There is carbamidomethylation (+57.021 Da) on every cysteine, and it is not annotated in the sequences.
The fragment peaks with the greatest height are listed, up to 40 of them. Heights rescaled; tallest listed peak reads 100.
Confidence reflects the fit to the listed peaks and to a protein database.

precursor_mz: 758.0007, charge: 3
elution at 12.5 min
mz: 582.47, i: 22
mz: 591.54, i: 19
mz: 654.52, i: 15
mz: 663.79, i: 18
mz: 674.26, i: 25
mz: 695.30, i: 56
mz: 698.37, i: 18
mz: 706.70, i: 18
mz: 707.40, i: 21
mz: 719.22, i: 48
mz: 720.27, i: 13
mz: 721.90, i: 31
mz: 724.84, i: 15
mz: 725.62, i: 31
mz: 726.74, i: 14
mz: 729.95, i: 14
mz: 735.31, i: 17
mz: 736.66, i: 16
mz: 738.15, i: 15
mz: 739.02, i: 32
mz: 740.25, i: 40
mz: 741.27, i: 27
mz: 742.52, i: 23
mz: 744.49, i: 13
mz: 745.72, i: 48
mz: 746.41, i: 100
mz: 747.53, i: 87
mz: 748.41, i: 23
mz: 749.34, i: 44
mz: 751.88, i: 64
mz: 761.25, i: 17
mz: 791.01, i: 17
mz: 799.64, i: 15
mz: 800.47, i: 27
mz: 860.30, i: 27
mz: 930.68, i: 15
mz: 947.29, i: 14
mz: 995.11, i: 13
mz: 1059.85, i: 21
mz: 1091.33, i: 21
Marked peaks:
674.26 y5
761.25 y6
860.30 y7
947.29 y8
1091.33 y10
739.02 y21+++
591.54 b12++
706.70 b15++
799.64 b17++
930.68 b19++
995.11 b20++
1059.85 b21++
791.01 b17-H2O++
751.88 p-H2O+++
Likeliest peptide: GHQDPSQATGTTGSSVSCTEEK[+8.0142]
Posterior probability: 0.90
Chemical formula: C82[13C]6H142N26[15N]2O40S
Mass error: +0.1 ppm
Share of listed intensity explained: 29%
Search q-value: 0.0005
Protein: Protein FAM210B, mitochondrial (FAM210B, Q96KR6)
Precursor neutral mass: 2270.980 Da

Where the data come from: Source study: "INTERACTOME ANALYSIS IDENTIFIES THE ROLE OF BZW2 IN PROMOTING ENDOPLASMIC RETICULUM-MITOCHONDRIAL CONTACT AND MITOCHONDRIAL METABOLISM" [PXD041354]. The sample derives from Homo sapiens. Recorded for this sample: strain: HEK293; material: cells; genotype: stable BZW2 expression; extract: anti-FLAG immunoprecipitation. The enzyme used for digestion was trypsin. Fragment spectra were generated by CID and measured on Orbitrap Fusion. The fragment scans are low resolution (about ±0.5 m/z).